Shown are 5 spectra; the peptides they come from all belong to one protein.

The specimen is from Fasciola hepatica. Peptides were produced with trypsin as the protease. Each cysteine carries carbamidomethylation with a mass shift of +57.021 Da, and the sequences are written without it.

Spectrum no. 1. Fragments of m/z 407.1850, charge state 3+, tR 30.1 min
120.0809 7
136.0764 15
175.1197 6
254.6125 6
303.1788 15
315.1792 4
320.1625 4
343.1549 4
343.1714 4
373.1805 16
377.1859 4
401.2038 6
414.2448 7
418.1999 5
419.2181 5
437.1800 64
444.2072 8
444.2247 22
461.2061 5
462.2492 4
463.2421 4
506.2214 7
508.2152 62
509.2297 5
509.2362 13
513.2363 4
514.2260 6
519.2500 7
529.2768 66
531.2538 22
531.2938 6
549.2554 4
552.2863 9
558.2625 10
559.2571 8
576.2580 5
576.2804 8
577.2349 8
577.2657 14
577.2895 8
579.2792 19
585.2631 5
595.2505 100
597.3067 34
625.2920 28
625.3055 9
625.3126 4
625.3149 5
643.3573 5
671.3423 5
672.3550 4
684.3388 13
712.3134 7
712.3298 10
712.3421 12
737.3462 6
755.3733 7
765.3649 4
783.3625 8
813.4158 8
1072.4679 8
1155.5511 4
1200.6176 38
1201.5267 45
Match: FKDAYSAM[Oxidation]DR (99%)
Ion assignments:
120.0809 7 immonium F
136.0764 15 immonium Y
175.1197 6 y1
254.6125 6 y4(2+)
303.1788 15 unknown
315.1792 4 unknown
320.1625 4 unknown
343.1549 4 unknown
343.1714 4 unknown
373.1805 16 b3-H2O
377.1859 4 unknown
401.2038 6 unknown
414.2448 7 unknown
418.1999 5 unknown
419.2181 5 unknown
437.1800 64 y3
444.2072 8 unknown
444.2247 22 b4-H2O
461.2061 5 unknown
462.2492 4 unknown
463.2421 4 unknown
506.2214 7 unknown
508.2152 62 y4
509.2297 5 unknown
509.2362 13 unknown
513.2363 4 unknown
514.2260 6 unknown
519.2500 7 unknown
529.2768 66 unknown
531.2538 22 y5-CH4SO
531.2938 6 unknown
549.2554 4 unknown
552.2863 9 unknown
558.2625 10 unknown
559.2571 8 unknown
576.2580 5 unknown
576.2804 8 unknown
577.2349 8 y5-H2O
577.2657 14 unknown
577.2895 8 unknown
579.2792 19 unknown
585.2631 5 unknown
595.2505 100 y5
597.3067 34 unknown
625.2920 28 b5
625.3055 9 unknown
625.3126 4 unknown
625.3149 5 unknown
643.3573 5 unknown
671.3423 5 unknown
672.3550 4 unknown
684.3388 13 unknown
712.3134 7 unknown
712.3298 10 b6
712.3421 12 unknown
737.3462 6 unknown
755.3733 7 a7
765.3649 4 b7-H2O
783.3625 8 b7
813.4158 8 unknown
1072.4679 8 y9
1155.5511 4 unknown
1200.6176 38 unknown
1201.5267 45 unknown

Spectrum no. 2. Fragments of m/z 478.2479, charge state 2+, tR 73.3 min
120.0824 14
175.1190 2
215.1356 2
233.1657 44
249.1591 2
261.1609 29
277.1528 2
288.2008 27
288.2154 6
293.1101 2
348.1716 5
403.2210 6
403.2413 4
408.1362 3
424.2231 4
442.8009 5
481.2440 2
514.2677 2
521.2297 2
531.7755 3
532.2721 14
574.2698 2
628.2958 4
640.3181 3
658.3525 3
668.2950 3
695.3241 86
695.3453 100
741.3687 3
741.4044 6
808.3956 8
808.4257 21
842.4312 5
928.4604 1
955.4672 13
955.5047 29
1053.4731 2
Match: FLYEDLR (98%)
Ion assignments:
120.0824 14 immonium F
175.1190 2 y1
215.1356 2 unknown
233.1657 44 a2
249.1591 2 int. LY-CO
261.1609 29 b2
277.1528 2 int. LY
288.2008 27 y2
288.2154 6 unknown
293.1101 2 unknown
348.1716 5 y5(2+)
403.2210 6 unknown
403.2413 4 unknown
408.1362 3 unknown
424.2231 4 b3
442.8009 5 unknown
481.2440 2 unknown
514.2677 2 y4-H2O
521.2297 2 unknown
531.7755 3 unknown
532.2721 14 y4
574.2698 2 unknown
628.2958 4 unknown
640.3181 3 unknown
658.3525 3 unknown
668.2950 3 b5
695.3241 86 unknown
695.3453 100 y5
741.3687 3 unknown
741.4044 6 unknown
808.3956 8 unknown
808.4257 21 y6
842.4312 5 unknown
928.4604 1 unknown
955.4672 13 unknown
955.5047 29 unknown
1053.4731 2 unknown

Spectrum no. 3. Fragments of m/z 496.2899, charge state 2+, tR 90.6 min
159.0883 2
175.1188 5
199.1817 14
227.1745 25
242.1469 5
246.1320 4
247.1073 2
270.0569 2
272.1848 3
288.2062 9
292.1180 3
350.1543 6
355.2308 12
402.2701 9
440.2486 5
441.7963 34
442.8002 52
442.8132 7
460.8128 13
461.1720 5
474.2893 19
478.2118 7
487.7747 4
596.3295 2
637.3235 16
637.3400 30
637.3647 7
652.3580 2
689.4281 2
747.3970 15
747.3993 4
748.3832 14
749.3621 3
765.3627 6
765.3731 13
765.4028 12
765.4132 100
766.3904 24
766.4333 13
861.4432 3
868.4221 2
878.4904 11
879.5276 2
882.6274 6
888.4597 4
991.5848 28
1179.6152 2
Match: LIQYWIR (99%)
Ion assignments:
159.0883 2 unknown
175.1188 5 y1
199.1817 14 a2
227.1745 25 b2
242.1469 5 unknown
246.1320 4 unknown
247.1073 2 unknown
270.0569 2 unknown
272.1848 3 unknown
288.2062 9 y2
292.1180 3 unknown
350.1543 6 unknown
355.2308 12 b3
402.2701 9 unknown
440.2486 5 unknown
441.7963 34 unknown
442.8002 52 unknown
442.8132 7 unknown
460.8128 13 unknown
461.1720 5 unknown
474.2893 19 y3
478.2118 7 unknown
487.7747 4 prec-NH3(2+)
596.3295 2 unknown
637.3235 16 unknown
637.3400 30 y4
637.3647 7 unknown
652.3580 2 unknown
689.4281 2 unknown
747.3970 15 unknown
747.3993 4 unknown
748.3832 14 y5-NH3
749.3621 3 unknown
765.3627 6 unknown
765.3731 13 unknown
765.4028 12 y5
765.4132 100 unknown
766.3904 24 unknown
766.4333 13 unknown
861.4432 3 unknown
868.4221 2 unknown
878.4904 11 y6
879.5276 2 unknown
882.6274 6 unknown
888.4597 4 unknown
991.5848 28 unknown
1179.6152 2 unknown

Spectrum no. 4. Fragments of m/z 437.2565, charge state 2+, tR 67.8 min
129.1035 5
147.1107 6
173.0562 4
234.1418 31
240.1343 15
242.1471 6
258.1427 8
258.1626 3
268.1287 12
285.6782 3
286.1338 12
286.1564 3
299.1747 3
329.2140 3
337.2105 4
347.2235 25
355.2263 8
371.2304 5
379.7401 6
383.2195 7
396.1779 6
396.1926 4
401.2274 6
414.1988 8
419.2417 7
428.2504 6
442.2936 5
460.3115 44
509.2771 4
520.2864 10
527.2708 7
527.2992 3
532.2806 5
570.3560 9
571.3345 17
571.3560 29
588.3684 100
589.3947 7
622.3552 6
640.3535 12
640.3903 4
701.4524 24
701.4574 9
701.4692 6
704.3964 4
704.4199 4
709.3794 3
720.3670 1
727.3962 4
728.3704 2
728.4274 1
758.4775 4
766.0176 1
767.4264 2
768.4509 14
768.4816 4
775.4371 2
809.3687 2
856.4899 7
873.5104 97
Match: DGLQLLSK (99%)
Ion assignments:
129.1035 5 y1-H2O
147.1107 6 y1
173.0562 4 b2
234.1418 31 y2
240.1343 15 unknown
242.1471 6 int. LQ
258.1427 8 a3
258.1626 3 unknown
268.1287 12 b3-H2O
285.6782 3 unknown
286.1338 12 unknown
286.1564 3 unknown
299.1747 3 unknown
329.2140 3 y3-H2O
337.2105 4 unknown
347.2235 25 y3
355.2263 8 unknown
371.2304 5 y7-NH3(2+)
379.7401 6 y7(2+)
383.2195 7 unknown
396.1779 6 unknown
396.1926 4 b4-H2O
401.2274 6 unknown
414.1988 8 b4
419.2417 7 unknown
428.2504 6 prec-H2O(2+)
442.2936 5 y4-H2O
460.3115 44 y4
509.2771 4 b5-H2O
520.2864 10 unknown
527.2708 7 unknown
527.2992 3 unknown
532.2806 5 unknown
570.3560 9 y5-H2O
571.3345 17 y5-NH3
571.3560 29 unknown
588.3684 100 y5
589.3947 7 unknown
622.3552 6 b6-H2O
640.3535 12 unknown
640.3903 4 unknown
701.4524 24 unknown
701.4574 9 y6
701.4692 6 unknown
704.3964 4 unknown
704.4199 4 unknown
709.3794 3 b7-H2O
720.3670 1 unknown
727.3962 4 b7
728.3704 2 unknown
728.4274 1 unknown
758.4775 4 y7
766.0176 1 unknown
767.4264 2 unknown
768.4509 14 unknown
768.4816 4 unknown
775.4371 2 unknown
809.3687 2 unknown
856.4899 7 unknown
873.5104 97 unknown

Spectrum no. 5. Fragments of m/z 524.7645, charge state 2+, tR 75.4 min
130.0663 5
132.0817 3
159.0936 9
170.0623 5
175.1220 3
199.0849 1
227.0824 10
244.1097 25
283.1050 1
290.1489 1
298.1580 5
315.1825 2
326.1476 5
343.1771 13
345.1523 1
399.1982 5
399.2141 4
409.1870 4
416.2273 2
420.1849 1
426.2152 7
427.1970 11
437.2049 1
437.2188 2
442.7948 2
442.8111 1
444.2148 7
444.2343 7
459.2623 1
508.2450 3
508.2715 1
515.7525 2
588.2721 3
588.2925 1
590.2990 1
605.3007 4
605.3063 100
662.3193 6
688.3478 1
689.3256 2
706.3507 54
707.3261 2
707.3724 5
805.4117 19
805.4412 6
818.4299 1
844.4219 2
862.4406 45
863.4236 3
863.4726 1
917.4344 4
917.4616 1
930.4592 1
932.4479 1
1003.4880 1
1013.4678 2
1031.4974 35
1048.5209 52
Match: WGVTPAFDR (99%)
Ion assignments:
130.0663 5 unknown
132.0817 3 unknown
159.0936 9 immonium W
170.0623 5 unknown
175.1220 3 y1
199.0849 1 unknown
227.0824 10 unknown
244.1097 25 b2
283.1050 1 unknown
290.1489 1 y2
298.1580 5 unknown
315.1825 2 a3
326.1476 5 unknown
343.1771 13 b3
345.1523 1 unknown
399.1982 5 unknown
399.2141 4 unknown
409.1870 4 unknown
416.2273 2 unknown
420.1849 1 y3-NH3
426.2152 7 b4-H2O
427.1970 11 unknown
437.2049 1 unknown
437.2188 2 y3
442.7948 2 unknown
442.8111 1 unknown
444.2148 7 unknown
444.2343 7 unknown
459.2623 1 unknown
508.2450 3 y4
508.2715 1 unknown
515.7525 2 prec-H2O(2+)
588.2721 3 y5-NH3
588.2925 1 unknown
590.2990 1 unknown
605.3007 4 unknown
605.3063 100 y5
662.3193 6 unknown
688.3478 1 y6-H2O
689.3256 2 y6-NH3
706.3507 54 y6
707.3261 2 unknown
707.3724 5 unknown
805.4117 19 y7
805.4412 6 unknown
818.4299 1 unknown
844.4219 2 y8-H2O
862.4406 45 y8
863.4236 3 unknown
863.4726 1 unknown
917.4344 4 unknown
917.4616 1 unknown
930.4592 1 unknown
932.4479 1 unknown
1003.4880 1 unknown
1013.4678 2 unknown
1031.4974 35 unknown
1048.5209 52 prec

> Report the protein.
Dipeptidyl peptidase 2 (D915_006213, A0A4E0RRJ1).

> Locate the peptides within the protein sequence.
FLYEDLR (65-71), FKDAYSAMDR (226-235), DGLQLLSK (242-249), WGVTPAFDR (395-403), LIQYWIR (477-483).

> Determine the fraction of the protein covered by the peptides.
The sequence coverage is 41 of 487 residues, equal to 8%.